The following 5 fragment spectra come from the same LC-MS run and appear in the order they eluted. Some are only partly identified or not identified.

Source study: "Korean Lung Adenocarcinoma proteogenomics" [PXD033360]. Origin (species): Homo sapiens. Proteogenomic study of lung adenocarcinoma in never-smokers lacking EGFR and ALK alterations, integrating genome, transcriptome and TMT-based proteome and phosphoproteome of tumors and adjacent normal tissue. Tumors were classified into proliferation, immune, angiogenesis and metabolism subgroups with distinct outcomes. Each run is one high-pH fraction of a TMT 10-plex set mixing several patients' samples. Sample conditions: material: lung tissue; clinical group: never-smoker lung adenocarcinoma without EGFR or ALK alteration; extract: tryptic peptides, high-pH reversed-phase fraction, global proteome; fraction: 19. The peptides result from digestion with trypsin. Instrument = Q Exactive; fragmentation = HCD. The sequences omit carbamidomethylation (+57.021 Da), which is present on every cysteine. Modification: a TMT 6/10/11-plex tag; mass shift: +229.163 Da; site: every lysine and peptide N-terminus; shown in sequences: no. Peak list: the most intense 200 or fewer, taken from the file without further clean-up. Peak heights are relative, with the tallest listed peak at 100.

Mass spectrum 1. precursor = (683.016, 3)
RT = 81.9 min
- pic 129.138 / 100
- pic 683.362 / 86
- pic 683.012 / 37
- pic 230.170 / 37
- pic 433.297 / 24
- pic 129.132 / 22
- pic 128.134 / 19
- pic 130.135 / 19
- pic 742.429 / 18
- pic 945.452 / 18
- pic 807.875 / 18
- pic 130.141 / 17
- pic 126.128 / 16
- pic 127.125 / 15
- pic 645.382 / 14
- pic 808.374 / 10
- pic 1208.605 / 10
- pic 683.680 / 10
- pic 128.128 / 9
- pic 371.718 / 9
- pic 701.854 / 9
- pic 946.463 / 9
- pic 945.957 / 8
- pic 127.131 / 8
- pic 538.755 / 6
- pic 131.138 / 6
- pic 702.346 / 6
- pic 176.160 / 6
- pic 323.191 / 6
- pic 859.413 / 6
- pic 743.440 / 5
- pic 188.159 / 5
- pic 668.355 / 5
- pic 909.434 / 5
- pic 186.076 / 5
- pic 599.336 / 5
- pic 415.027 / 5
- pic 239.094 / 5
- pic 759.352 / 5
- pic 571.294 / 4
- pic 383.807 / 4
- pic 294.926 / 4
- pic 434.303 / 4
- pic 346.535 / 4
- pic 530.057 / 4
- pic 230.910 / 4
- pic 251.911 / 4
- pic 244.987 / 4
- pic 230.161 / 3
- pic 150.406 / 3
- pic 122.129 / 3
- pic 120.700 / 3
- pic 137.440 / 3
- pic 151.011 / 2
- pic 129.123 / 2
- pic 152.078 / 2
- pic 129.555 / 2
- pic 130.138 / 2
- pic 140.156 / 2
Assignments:
m/z 433.297: y2 +GK
m/z 645.382: y4 +PD
m/z 323.191: y4++
m/z 742.429: y5 +P
m/z 371.718: y5++
m/z 701.854: y10++
m/z 538.755: b7++
m/z 807.875: b12++
m/z 683.012: parent+++
m/z 230.170: cleaved tag
m/z 126.128: reporter
m/z 127.125: reporter
m/z 127.131: reporter
m/z 128.128: reporter
m/z 128.134: reporter
m/z 129.132: reporter
m/z 129.138: reporter
m/z 130.135: reporter
m/z 130.138: reporter
m/z 130.141: reporter
m/z 131.138: reporter
m/z 434.303: y2 isotope
m/z 808.374: b12++ isotope
Potential peptides:
1. TGQECRDTQPPDGK 0.70
2. anything else 0.30

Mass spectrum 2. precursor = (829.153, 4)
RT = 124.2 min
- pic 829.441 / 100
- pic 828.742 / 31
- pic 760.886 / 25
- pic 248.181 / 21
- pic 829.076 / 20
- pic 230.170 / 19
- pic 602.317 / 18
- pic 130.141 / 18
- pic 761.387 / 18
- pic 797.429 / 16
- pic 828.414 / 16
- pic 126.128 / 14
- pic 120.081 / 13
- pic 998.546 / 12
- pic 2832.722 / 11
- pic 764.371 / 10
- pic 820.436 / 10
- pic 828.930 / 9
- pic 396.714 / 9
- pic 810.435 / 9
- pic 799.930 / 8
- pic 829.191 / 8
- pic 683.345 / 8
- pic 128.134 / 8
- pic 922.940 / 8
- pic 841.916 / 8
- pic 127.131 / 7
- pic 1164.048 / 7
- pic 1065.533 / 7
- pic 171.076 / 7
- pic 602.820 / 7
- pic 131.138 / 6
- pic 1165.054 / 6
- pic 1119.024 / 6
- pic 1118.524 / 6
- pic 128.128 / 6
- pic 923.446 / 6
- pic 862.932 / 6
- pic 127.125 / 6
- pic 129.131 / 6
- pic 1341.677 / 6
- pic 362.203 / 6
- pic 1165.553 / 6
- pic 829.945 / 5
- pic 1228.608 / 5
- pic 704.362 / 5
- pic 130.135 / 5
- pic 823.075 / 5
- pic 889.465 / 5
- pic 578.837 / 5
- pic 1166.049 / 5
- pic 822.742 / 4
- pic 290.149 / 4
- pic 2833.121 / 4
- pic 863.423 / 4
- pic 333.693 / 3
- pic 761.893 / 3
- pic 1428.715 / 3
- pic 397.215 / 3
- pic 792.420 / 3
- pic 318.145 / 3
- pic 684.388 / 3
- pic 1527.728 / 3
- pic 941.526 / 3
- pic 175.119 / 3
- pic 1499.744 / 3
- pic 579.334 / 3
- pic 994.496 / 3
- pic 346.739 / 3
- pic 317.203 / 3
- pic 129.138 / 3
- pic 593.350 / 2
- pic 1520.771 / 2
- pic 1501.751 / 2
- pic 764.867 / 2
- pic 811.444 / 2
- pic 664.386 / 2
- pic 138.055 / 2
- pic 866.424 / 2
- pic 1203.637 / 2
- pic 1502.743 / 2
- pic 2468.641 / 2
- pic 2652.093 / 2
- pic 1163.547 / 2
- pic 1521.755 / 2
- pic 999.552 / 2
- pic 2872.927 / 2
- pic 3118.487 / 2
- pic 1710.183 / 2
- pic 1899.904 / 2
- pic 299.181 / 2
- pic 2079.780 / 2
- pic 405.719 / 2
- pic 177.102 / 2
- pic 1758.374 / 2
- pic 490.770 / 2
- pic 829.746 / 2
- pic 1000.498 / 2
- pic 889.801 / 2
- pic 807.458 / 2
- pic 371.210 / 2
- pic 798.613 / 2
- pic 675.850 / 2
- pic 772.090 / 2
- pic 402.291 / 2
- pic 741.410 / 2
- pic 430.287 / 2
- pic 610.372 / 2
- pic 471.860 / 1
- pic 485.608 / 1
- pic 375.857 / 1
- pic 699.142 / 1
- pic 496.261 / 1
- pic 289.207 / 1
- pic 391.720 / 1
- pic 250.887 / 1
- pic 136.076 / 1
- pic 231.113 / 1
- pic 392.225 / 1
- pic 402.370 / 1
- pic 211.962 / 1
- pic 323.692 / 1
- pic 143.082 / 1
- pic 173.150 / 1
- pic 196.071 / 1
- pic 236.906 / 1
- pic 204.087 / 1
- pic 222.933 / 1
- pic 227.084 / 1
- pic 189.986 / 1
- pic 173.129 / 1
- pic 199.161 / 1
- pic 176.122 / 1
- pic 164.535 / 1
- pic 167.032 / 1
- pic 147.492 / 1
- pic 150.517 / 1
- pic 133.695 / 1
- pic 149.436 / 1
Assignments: none
Potential peptides: unidentified

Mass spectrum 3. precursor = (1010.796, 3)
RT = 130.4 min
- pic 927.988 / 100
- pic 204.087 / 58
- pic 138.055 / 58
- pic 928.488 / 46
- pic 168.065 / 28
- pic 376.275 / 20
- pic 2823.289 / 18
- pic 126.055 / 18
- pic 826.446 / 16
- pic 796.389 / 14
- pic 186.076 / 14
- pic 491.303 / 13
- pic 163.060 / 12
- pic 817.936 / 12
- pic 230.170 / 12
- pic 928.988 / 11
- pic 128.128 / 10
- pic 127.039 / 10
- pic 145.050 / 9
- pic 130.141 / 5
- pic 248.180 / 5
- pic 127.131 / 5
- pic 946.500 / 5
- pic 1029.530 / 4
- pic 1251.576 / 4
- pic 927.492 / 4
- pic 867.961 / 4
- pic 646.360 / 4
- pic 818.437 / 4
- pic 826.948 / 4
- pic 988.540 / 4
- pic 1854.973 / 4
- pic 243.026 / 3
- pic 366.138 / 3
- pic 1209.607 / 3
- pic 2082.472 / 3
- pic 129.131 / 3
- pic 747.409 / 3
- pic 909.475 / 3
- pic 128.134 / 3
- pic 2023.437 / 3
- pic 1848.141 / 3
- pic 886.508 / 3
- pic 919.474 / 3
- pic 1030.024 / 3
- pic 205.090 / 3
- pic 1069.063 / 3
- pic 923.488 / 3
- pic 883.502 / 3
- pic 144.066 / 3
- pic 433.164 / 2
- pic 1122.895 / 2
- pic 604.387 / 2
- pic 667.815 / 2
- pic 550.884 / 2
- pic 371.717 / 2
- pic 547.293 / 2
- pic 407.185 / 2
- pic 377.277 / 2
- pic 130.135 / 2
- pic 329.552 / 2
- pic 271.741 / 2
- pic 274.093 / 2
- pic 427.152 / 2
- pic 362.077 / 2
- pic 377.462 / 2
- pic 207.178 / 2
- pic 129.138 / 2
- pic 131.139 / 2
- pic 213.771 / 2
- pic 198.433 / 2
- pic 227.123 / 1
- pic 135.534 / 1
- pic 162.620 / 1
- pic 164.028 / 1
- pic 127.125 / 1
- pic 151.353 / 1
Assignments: none
Potential peptides: no reliable match

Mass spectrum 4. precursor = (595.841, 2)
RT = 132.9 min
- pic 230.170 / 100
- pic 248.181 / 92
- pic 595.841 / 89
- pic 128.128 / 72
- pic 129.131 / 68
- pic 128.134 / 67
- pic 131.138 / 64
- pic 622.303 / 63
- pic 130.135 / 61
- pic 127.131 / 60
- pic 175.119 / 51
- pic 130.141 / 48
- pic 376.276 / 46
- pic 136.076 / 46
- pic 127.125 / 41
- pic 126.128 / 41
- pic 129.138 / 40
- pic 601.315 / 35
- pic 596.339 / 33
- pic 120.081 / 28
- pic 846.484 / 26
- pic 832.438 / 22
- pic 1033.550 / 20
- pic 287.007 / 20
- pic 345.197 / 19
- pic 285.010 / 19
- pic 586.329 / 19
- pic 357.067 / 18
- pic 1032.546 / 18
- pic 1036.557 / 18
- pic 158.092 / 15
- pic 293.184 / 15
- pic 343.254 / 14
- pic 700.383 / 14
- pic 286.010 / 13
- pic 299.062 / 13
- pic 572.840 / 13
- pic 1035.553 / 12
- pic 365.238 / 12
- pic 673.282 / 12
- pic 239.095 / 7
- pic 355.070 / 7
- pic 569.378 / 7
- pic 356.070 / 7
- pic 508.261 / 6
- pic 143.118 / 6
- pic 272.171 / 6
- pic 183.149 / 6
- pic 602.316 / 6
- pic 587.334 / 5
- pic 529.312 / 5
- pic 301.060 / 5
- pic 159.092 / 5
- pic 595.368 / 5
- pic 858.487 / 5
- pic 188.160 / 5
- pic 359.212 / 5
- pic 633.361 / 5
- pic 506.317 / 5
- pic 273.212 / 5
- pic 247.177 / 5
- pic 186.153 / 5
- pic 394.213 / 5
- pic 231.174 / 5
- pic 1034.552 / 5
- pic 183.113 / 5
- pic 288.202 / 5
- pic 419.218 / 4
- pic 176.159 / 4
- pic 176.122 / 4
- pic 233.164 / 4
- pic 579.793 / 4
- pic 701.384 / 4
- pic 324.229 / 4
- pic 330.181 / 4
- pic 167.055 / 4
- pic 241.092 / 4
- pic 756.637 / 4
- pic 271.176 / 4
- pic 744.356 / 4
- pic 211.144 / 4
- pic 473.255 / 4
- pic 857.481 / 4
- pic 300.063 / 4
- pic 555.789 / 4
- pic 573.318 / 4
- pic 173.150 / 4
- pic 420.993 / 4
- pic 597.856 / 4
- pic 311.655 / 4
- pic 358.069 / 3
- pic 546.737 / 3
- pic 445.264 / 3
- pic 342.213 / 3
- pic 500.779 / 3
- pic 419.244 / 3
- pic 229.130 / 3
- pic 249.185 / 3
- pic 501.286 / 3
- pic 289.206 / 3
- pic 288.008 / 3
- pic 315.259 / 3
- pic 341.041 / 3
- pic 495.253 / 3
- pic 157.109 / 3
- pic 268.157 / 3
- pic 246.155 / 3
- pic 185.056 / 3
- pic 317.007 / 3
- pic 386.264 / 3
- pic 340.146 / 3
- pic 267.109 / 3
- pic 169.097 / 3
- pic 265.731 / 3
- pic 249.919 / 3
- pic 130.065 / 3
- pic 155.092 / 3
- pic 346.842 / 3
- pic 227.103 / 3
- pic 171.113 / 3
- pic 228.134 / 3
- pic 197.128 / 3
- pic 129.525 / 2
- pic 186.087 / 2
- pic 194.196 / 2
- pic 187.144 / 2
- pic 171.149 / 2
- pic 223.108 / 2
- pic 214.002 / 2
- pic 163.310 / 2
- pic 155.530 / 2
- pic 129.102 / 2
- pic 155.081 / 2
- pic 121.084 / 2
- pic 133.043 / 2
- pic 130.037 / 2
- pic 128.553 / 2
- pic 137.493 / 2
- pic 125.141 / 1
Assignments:
m/z 175.119: y1 +R
m/z 246.155: y2 +A
m/z 569.378: y5 +PLL
m/z 342.213: y6++ +N
m/z 846.484: y7 +Y
m/z 345.197: b1 +D
m/z 508.261: b2 +Y
m/z 622.303: b3 +N
m/z 832.438: b5 +PL
m/z 157.109: y1-H2O
m/z 158.092: y1-NH3
m/z 229.130: y2-NH3
m/z 595.841: parent++
m/z 324.229: PLL internal
m/z 136.076: imm. Y
m/z 230.170: cleaved tag
m/z 126.128: reporter
m/z 127.125: reporter
m/z 127.131: reporter
m/z 128.128: reporter
m/z 128.134: reporter
m/z 129.131: reporter
m/z 129.138: reporter
m/z 130.135: reporter
m/z 130.141: reporter
m/z 131.138: reporter
m/z 176.122: y1 isotope
m/z 231.174: cleaved tag isotope
m/z 596.339: parent++ isotope
Potential peptides:
1. DYNPLLAR 0.70
2. anything else 0.30

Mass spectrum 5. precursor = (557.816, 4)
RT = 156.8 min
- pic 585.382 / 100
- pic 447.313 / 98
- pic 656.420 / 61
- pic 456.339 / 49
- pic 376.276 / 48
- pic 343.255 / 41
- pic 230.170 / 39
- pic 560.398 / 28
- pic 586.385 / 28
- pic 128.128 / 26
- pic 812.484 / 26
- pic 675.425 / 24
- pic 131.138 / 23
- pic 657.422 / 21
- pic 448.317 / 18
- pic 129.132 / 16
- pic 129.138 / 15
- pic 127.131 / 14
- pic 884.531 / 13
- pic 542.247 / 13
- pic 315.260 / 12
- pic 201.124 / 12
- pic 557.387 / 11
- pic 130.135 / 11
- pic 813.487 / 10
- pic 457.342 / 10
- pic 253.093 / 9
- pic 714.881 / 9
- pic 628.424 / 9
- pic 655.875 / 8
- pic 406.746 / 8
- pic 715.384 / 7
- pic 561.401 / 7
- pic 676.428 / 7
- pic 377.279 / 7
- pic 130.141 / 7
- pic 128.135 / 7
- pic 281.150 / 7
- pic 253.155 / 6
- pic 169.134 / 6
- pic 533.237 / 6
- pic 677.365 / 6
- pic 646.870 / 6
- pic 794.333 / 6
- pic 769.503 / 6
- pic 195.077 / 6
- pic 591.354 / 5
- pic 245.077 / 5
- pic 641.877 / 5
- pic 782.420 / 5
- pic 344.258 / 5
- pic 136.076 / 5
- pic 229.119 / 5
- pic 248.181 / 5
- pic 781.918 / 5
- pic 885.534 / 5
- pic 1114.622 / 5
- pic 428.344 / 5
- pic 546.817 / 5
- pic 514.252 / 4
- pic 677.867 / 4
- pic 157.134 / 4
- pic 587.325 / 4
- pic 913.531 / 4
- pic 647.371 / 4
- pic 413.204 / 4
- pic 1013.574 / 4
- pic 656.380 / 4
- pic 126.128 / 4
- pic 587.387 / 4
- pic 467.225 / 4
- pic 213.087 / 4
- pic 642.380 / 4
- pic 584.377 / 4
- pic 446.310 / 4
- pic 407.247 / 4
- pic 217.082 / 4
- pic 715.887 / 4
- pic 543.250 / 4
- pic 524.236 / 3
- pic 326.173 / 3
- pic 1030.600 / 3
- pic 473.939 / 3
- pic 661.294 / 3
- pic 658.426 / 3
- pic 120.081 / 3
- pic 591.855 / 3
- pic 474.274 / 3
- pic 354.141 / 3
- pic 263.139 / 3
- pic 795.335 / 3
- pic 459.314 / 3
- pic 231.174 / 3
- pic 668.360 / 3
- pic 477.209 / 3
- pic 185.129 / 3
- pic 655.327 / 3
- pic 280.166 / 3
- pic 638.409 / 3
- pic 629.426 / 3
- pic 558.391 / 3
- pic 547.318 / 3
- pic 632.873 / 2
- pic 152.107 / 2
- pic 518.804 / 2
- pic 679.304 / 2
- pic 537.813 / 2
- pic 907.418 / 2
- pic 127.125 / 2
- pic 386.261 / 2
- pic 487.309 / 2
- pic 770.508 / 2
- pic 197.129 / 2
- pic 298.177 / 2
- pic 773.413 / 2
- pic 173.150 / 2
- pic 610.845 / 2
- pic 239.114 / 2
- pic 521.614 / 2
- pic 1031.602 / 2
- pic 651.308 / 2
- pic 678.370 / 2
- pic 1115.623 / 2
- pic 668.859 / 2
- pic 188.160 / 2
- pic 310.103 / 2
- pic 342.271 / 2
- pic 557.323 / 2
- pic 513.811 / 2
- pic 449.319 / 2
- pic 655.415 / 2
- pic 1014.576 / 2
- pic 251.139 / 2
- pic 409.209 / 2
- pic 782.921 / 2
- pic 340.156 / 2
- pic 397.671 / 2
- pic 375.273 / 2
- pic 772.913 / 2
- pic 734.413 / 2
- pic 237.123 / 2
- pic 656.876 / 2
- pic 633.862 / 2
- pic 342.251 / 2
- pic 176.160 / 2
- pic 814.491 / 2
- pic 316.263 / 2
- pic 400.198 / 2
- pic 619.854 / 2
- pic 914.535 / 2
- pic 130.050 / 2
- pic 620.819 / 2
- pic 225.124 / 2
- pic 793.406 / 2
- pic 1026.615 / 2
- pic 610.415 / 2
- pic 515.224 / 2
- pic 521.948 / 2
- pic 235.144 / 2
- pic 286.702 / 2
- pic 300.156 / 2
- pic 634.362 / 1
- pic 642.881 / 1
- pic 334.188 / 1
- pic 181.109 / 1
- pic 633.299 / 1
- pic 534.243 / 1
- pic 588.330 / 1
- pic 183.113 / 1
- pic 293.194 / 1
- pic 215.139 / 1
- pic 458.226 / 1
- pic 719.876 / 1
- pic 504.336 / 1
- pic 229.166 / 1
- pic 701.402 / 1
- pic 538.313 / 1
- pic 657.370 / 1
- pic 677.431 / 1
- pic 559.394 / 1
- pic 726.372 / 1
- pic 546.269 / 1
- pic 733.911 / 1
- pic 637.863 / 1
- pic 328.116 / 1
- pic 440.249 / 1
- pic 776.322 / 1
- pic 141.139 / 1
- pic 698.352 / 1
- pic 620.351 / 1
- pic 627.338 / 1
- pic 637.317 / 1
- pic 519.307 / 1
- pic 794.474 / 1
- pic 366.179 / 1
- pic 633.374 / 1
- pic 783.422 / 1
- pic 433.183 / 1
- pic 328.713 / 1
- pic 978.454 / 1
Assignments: none
Potential peptides: unassigned